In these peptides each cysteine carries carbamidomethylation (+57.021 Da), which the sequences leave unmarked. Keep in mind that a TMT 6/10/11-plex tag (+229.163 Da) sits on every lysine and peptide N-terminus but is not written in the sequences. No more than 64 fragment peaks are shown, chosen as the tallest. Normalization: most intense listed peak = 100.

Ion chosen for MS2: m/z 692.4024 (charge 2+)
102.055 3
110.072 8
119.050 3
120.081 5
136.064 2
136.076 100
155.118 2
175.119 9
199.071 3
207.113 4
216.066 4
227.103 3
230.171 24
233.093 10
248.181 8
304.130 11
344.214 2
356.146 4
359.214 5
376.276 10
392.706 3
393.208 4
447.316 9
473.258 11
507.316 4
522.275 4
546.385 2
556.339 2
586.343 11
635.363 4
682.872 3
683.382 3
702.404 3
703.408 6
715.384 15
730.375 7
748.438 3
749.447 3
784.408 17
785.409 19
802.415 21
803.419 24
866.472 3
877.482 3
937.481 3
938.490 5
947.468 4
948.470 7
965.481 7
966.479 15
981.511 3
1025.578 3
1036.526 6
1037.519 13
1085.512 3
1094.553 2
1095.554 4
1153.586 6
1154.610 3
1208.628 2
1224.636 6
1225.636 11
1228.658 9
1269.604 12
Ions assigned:
m/z 136.076: immonium Y
m/z 230.171: cleaved tag
m/z 376.276: y1
m/z 359.214: b1
m/z 507.316: y2
m/z 635.363: b3
m/z 522.275: b2
m/z 749.447: y4
m/z 102.055: immonium E
m/z 1025.578: y6
m/z 877.482: b5
m/z 748.438: b4
Assignment: EYLLEMK - very strong, 99%
Formula: C58[13C]8H108N10[15N]2O17S
Calculated monoisotopic mass: 1382.7885 Da
Matched intensity: 31%
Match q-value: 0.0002
Observed mass: 1382.790 Da
Residues whose order the peaks leave open: none

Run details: The origin of the sample is Rattus norvegicus. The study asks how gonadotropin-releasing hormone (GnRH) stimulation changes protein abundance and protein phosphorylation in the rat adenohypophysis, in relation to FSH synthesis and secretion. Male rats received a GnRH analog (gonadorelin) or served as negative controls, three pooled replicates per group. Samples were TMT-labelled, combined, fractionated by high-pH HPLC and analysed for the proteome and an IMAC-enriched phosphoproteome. Conditions of this sample: material: adenohypophysis; multiplexed conditions: negative control and GnRH (gonadorelin) treated. The protease here was trypsin. For these measurements the instrument was Q Exactive HF and fragmentation was done by HCD.